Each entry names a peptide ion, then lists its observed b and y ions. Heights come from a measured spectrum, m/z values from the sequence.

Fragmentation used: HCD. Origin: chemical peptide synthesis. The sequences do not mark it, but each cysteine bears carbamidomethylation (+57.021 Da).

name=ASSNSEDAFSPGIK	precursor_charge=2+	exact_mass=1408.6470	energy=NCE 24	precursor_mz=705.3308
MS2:
147.113 : 25.5 "y1"
159.076 : 26.0 "b2"
317.218 : 9.8 "y3"
360.151 : 14.3 "b4"
414.271 : 100.0 "y4"
447.183 : 12.8 "b5"
501.303 : 76.2 "y5"
576.226 : 10.1 "b6"
582.780 : 10.6 "y11++"
626.296 : 43.8 "y12++"
648.372 : 47.6 "y6"
669.812 : 18.4 "y13++"
719.409 : 39.0 "y7"
762.290 : 9.0 "b8"
834.436 : 81.0 "y8"
963.478 : 51.8 "y9"
1050.510 : 41.9 "y10"
1164.553 : 15.1 "y11"
1251.585 : 10.3 "y12"

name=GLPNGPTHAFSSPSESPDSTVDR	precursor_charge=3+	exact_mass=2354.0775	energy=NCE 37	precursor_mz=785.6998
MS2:
171.113 : 9.4 "b2"
175.119 : 54.9 "y1"
268.166 : 3.2 "b3"
289.151 : 2.5 "y5++"
290.146 : 6.8 "y2"
389.214 : 4.6 "y3"
395.190 : 24.1 "y7++"
438.707 : 3.7 "y8++"
490.262 : 8.9 "y4"
577.294 : 85.2 "y5"
595.270 : 9.6 "y11++"
692.321 : 35.3 "y6"
774.389 : 2.1 "b8"
789.374 : 100.0 "y7"
845.426 : 3.0 "b9"
876.406 : 59.5 "y8"
910.408 : 3.7 "y17++"
987.445 : 7.7 "y19++"
992.495 : 2.6 "b10"
1005.448 : 20.8 "y9"
1079.527 : 2.0 "b11"
1092.480 : 29.1 "y10"
1092.993 : 2.5 "y21++"
1149.535 : 3.4 "y22++"
1166.559 : 3.7 "b12"
1189.533 : 28.6 "y11"
1276.565 : 5.7 "y12"
1363.597 : 9.1 "y13"
1510.666 : 6.7 "y14"
1581.703 : 5.6 "y15"

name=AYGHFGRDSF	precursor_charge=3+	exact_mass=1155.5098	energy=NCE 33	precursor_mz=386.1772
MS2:
166.086 : 8.7 "y1"
235.108 : 1.4 "b2"
253.118 : 1.8 "y2"
433.201 : 30.5 "y7++"
452.707 : 1.2 "b8++"
461.712 : 11.7 "y8++"
524.246 : 2.0 "y4"
543.244 : 4.0 "y9++"
581.268 : 55.8 "y5"
728.336 : 100.0 "y6"
865.395 : 5.1 "y7"
922.417 : 7.2 "y8"

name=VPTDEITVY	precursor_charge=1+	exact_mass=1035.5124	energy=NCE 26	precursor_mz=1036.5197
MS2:
197.128 : 5.4 "b2"
281.150 : 2.0 "y2"
298.176 : 4.1 "b3"
382.197 : 2.0 "y3"
413.203 : 14.6 "b4"
495.281 : 1.1 "y4"
542.246 : 65.0 "b5"
624.324 : 0.9 "y5"
655.330 : 100.0 "b6"
756.377 : 76.6 "b7"
855.446 : 71.0 "b8"
937.451 : 7.1 "y8"

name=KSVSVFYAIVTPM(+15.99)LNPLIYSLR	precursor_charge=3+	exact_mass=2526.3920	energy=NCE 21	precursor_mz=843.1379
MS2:
175.119 : 2.6 "y1"
288.203 : 2.1 "y2"
375.235 : 3.6 "y3"
431.263 : 7.9 "y7++"
441.740 : 4.9 "b8++"
488.285 : 2.2 "y8++"
498.282 : 9.3 "b9++"
501.303 : 3.6 "b5"
538.298 : 11.0 "y4"
547.816 : 16.8 "b10++"
598.340 : 20.5 "b11++"
648.372 : 3.3 "b6"
651.382 : 3.4 "y5"
666.871 : 100.0 "y11++"
717.395 : 33.5 "y12++"
720.384 : 6.5 "b13++"
766.929 : 3.5 "y13++"
776.926 : 3.8 "b14++"
811.435 : 5.2 "b7"
823.471 : 3.5 "y14++"
833.947 : 11.8 "b15++"
861.519 : 30.0 "y7"
882.472 : 15.3 "b8"
882.474 : 15.3 "b16++"
939.016 : 3.9 "b17++"
975.562 : 14.2 "y8"
995.556 : 23.7 "b9"
995.558 : 23.7 "b18++"
1088.646 : 5.0 "y9"
1094.625 : 21.9 "b10"
1195.672 : 36.5 "b11"
1332.734 : 30.6 "y11"
1433.782 : 6.1 "y12"

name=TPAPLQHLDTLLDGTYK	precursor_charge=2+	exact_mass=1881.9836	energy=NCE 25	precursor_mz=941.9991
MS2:
147.113 : 2.9 "y1"
199.108 : 6.5 "b2"
270.145 : 8.9 "b3"
310.176 : 9.9 "y2"
367.198 : 2.1 "b4"
411.224 : 2.3 "y3"
468.245 : 32.9 "y4"
480.282 : 4.9 "b5"
583.272 : 11.1 "y5"
608.340 : 10.3 "b6"
638.333 : 0.7 "y11++"
650.867 : 1.3 "b12++"
696.356 : 5.3 "y6"
702.362 : 1.8 "y12++"
708.380 : 2.2 "b13++"
736.891 : 1.7 "b14++"
745.399 : 5.8 "b7"
758.904 : 1.5 "y13++"
787.415 : 4.5 "b15++"
807.430 : 100.0 "y14++"
809.440 : 2.1 "y7"
842.949 : 59.8 "y15++"
858.483 : 5.5 "b8"
868.946 : 1.8 "b16++"
891.475 : 13.5 "y16++"
910.488 : 13.5 "y8"
973.510 : 9.8 "b9"
1025.515 : 9.3 "y9"
1074.558 : 1.6 "b10"
1138.599 : 9.8 "y10"
1187.642 : 5.3 "b11"
1275.658 : 18.1 "y11"
1300.726 : 5.1 "b12"
1403.717 : 3.7 "y12"
1415.753 : 14.4 "b13"
1516.801 : 1.7 "y13"
1573.822 : 3.2 "b15"
1613.853 : 7.2 "y14"
1684.891 : 3.8 "y15"
1736.885 : 0.9 "b16"

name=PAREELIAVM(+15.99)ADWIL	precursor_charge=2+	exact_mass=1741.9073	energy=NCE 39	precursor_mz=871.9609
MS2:
132.102 : 3.4 "y1"
169.097 : 2.4 "b2"
245.186 : 12.0 "y2"
325.198 : 9.0 "b3"
405.229 : 18.1 "b7++"
440.748 : 36.9 "b8++"
454.241 : 5.4 "b4"
490.282 : 9.4 "b9++"
563.800 : 5.1 "b10++"
583.283 : 34.5 "b5"
696.367 : 55.5 "b6"
809.452 : 56.5 "b7"
880.489 : 100.0 "b8"
979.557 : 51.9 "b9"
1126.593 : 6.7 "b10"
1197.630 : 1.7 "b11"
1312.657 : 34.4 "b12"
1498.736 : 1.4 "b13"

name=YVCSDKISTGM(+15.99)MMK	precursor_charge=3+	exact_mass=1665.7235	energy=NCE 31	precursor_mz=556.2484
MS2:
147.113 : 14.2 "y1"
263.139 : 21.5 "b2"
278.153 : 8.2 "y2"
357.653 : 1.6 "y6++"
377.165 : 1.1 "b6++"
409.194 : 1.1 "y3"
423.170 : 6.3 "b3"
521.758 : 5.1 "y9++"
579.272 : 3.9 "y10++"
613.251 : 14.4 "y5"
622.788 : 14.5 "y11++"
625.229 : 2.2 "b5"
695.296 : 1.7 "b12++"
702.803 : 100.0 "y12++"
714.298 : 12.0 "y6"
752.337 : 17.7 "y13++"
753.324 : 8.1 "b6"
801.330 : 35.0 "y7"
866.408 : 3.1 "b7"
914.414 : 14.8 "y8"
1042.509 : 2.5 "y9"
1244.568 : 1.2 "y11"

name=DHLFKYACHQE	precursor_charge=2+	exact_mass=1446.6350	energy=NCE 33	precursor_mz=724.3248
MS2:
148.060 : 1.3 "y1"
253.093 : 100.0 "b2"
276.119 : 5.4 "y2"
366.177 : 46.7 "b3"
413.178 : 14.5 "y3"
468.206 : 0.8 "y7++"
513.246 : 6.1 "b4"
573.209 : 6.6 "y4"
586.769 : 4.5 "b9++"
598.282 : 1.0 "y9++"
641.341 : 1.4 "b5"
644.246 : 6.6 "y5"
650.798 : 3.8 "b10++"
666.811 : 4.5 "y10++"
804.404 : 2.1 "b6"
807.309 : 11.9 "y6"
875.441 : 2.1 "b7"
935.404 : 11.7 "y7"
1035.472 : 1.8 "b8"
1082.472 : 13.1 "y8"
1172.531 : 2.1 "b9"
1195.556 : 6.3 "y9"

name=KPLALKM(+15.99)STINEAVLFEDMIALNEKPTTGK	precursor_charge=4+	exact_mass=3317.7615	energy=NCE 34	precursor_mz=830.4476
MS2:
147.113 : 16.8 "y1"
204.134 : 13.7 "y2"
226.155 : 17.7 "b2"
305.182 : 12.2 "y3"
339.239 : 15.6 "b3"
406.230 : 9.6 "y4"
410.276 : 11.8 "b4"
437.735 : 5.5 "y8++"
443.265 : 3.6 "b8++"
493.789 : 5.5 "b9++"
494.277 : 9.2 "y9++"
503.282 : 100.0 "y5"
523.360 : 22.9 "b5"
529.796 : 10.8 "y10++"
550.331 : 6.8 "b10++"
586.338 : 7.4 "y11++"
607.352 : 7.7 "b11++"
631.377 : 24.0 "y6"
651.455 : 5.2 "b6"
651.858 : 5.7 "y12++"
671.874 : 11.3 "b12++"
707.392 : 36.8 "b13++"
709.371 : 7.8 "y13++"
756.926 : 43.2 "b14++"
760.420 : 17.7 "y7"
773.893 : 11.4 "y14++"
813.468 : 30.2 "b15++"
847.427 : 18.5 "y15++"
874.463 : 49.6 "y8"
887.003 : 6.9 "b16++"
903.969 : 23.7 "y16++"
951.524 : 3.7 "b17++"
953.503 : 7.5 "y17++"
970.505 : 12.0 "y26+++"
986.570 : 7.8 "b9"
987.547 : 37.7 "y9"
989.022 : 5.0 "y18++"
1009.037 : 29.1 "b18++"
1058.584 : 57.0 "y10"
1074.558 : 6.1 "b19++"
1099.654 : 5.4 "b10"
1171.668 : 16.5 "y11"
1302.709 : 7.0 "y12"
1417.736 : 10.7 "y13"
1546.778 : 7.1 "y14"
1693.847 : 7.4 "y15"

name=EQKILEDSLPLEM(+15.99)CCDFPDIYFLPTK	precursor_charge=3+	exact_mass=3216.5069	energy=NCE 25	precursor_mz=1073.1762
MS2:
147.113 : 5.0 "y1"
248.160 : 5.1 "y2"
258.108 : 3.2 "b2"
345.213 : 100.0 "y3"
458.297 : 23.1 "y4"
499.287 : 7.7 "b4"
547.300 : 7.1 "y9++"
605.366 : 12.6 "y5"
612.372 : 5.9 "b5"
620.834 : 2.1 "y10++"
741.414 : 5.0 "b6"
758.363 : 2.4 "y12++"
768.429 : 17.2 "y6"
838.378 : 7.9 "y13++"
856.441 : 4.8 "b7"
881.513 : 4.4 "y7"
911.896 : 4.1 "y14++"
943.473 : 4.6 "b8"
989.434 : 3.9 "b16++"
996.540 : 3.3 "y8"
1056.557 : 31.9 "b9"
1081.486 : 38.3 "y17++"
1093.593 : 43.6 "y9"
1240.661 : 10.7 "y10"
1266.694 : 5.1 "b11"
1355.688 : 9.1 "y11"
1395.737 : 2.7 "b12"
1515.719 : 6.2 "y12"
1675.750 : 4.4 "y13"

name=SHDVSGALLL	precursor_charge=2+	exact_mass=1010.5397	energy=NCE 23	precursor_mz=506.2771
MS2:
132.102 : 11.7 "y1"
225.098 : 0.5 "b2"
245.186 : 23.0 "y2"
327.646 : 2.7 "b7++"
340.125 : 0.6 "b3"
358.270 : 1.2 "y3"
384.188 : 19.2 "b8++"
429.307 : 0.2 "y4"
439.194 : 1.8 "b4"
440.730 : 16.6 "b9++"
526.226 : 1.0 "b5"
573.361 : 0.2 "y6"
583.247 : 0.7 "b6"
654.284 : 26.1 "b7"
767.368 : 100.0 "b8"
880.452 : 18.1 "b9"

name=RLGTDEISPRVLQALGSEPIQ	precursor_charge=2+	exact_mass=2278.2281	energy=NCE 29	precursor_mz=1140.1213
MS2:
147.076 : 11.3 "y1"
260.160 : 2.5 "y2"
270.192 : 8.8 "b2"
357.213 : 26.1 "y3"
543.289 : 95.5 "b5"
630.309 : 3.3 "y6"
672.331 : 18.9 "b6"
733.410 : 4.4 "b13++"
768.928 : 1.8 "b14++"
785.415 : 4.9 "b7"
814.430 : 2.2 "y8"
825.470 : 8.9 "b15++"
872.447 : 9.8 "b8"
897.497 : 6.0 "b17++"
962.018 : 100.0 "b18++"
1067.087 : 29.8 "b20++"
1125.601 : 16.6 "b10"
1407.795 : 7.6 "y13"
1607.911 : 10.7 "y15"
1736.954 : 40.5 "y16"